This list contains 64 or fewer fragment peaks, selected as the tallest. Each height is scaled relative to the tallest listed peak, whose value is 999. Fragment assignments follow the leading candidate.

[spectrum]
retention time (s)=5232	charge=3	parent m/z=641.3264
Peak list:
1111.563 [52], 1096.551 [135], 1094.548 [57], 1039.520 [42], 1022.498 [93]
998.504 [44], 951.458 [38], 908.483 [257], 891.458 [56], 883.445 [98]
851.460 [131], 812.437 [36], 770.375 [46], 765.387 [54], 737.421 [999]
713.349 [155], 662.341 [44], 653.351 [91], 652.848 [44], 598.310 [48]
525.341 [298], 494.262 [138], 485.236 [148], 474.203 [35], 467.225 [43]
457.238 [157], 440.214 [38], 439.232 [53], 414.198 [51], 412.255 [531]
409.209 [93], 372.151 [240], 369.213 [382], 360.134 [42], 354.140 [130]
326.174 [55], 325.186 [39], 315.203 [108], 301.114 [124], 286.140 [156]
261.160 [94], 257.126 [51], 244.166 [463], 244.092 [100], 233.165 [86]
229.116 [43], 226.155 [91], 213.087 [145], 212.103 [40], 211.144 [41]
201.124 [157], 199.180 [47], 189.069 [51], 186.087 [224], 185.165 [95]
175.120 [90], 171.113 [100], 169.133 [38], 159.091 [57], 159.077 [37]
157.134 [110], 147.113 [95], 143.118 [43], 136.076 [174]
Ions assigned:
147.11: y1
244.17: y2
315.20: y3
412.26: y4
525.34: y5
737.42: y7
369.21: y7²⁺
851.46: y8
908.48: y9
1039.52: y10
1096.55: y11
186.09: b3
257.13: b4
372.15: b5
485.24: b6
713.35: b8
883.45: b10
226.16: y2-H2O
891.46: y9-NH3
1022.50: y10-NH3
354.14: b5-H2O
467.23: b6-H2O
457.24: a6
143.12: int. LG-CO
171.11: int. LG
189.07: int. GM
201.12: int. DI-CO
211.14: int. LP
212.10: int. NP
213.09: int. PD
229.12: int. DI
244.09: int. GAD
286.14: int. DLG
301.11: int. GGAD
360.13: int. GMGN
440.21: int. NPDL
494.26: int. PDLPA
Leading candidate: AGGADIIDLGMGNPDLPAPK (very high)
Modified residues: none | Error: -2.2 ppm | Intensity explained: 78%

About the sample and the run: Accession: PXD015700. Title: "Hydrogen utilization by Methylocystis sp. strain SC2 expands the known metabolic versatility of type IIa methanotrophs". Origin (species): Methylocystis hydrogenophila. The sample: strain: SC2; material: cells. The digestion used trypsin. MS used: Q Exactive.